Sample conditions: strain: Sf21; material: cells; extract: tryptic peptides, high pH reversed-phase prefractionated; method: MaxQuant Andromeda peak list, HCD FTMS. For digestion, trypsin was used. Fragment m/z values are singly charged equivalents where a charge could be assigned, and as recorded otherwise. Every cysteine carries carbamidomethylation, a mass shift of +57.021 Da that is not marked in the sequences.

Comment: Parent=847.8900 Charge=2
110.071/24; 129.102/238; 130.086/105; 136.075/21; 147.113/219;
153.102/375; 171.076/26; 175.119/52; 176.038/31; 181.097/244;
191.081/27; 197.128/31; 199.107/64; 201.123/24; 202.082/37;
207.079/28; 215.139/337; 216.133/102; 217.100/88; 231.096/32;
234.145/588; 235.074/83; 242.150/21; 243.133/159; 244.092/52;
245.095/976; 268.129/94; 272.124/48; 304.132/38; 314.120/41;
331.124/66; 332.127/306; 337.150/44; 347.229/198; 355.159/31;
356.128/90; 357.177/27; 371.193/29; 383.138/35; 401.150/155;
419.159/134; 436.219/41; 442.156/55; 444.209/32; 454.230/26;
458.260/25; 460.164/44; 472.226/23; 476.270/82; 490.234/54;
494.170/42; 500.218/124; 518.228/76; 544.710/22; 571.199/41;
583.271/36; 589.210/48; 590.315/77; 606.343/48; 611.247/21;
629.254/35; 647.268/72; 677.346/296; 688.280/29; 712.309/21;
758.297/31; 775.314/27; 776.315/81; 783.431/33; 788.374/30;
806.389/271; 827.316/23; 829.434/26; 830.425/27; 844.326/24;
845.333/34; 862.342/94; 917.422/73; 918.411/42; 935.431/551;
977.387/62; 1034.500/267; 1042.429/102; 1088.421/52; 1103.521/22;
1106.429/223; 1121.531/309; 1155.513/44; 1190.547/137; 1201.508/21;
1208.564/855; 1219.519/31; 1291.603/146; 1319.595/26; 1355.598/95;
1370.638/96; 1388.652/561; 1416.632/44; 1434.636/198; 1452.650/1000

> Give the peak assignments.
147.113 y1, 234.145 y2, 347.229 y3, 476.270 y4, 590.315 y5, 677.346 y6, 806.389 y7, 935.431 y8, 1034.500 y9, 1121.531 y10, 1208.564 y11, 1355.598 y12, 1452.650 y13, 243.133 b2, 1219.519 b11, 129.102 y1-18, 130.086 y1-17, 216.133 y2-18, 458.260 y4-18, 788.374 y7-18, 917.422 y8-18, 918.411 y8-17, 1103.521 y10-18, 1190.547 y11-18, 1291.603 y12-64, 1388.652 y13-64, 1434.636 y13-18, 1155.513 b11-64, 1201.508 b11-18, 215.139 a2, 201.123 internal IS, 202.082 internal SN, 207.079 internal M[+15.9949]S-28, 217.100 internal PM[+15.9949]-28, 235.074 internal M[+15.9949]S, 244.092 internal NE, 245.095 internal PM[+15.9949], 314.120 internal PM[+15.9949]S-18, 331.124 internal ESN, 332.127 internal PM[+15.9949]S, 357.177 internal NEI, 419.159 internal PM[+15.9949]SS, 444.209 internal SNEI, 460.164 internal EESN, 518.228 internal PM[+15.9949]SSV, 647.268 internal PM[+15.9949]SSVE

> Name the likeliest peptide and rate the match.
#1 LEPM[+15.9949]SSVEESNEISK - confident, 99%

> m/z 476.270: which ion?
Peak at m/z 476.270, assigned y4: the last 4 residues (EISK), charge 1+.

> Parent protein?
SFRICE_002465 (SFRICE_002465, A0A2H1WRC1, Spodoptera frugiperda), residues 1194 to 1208.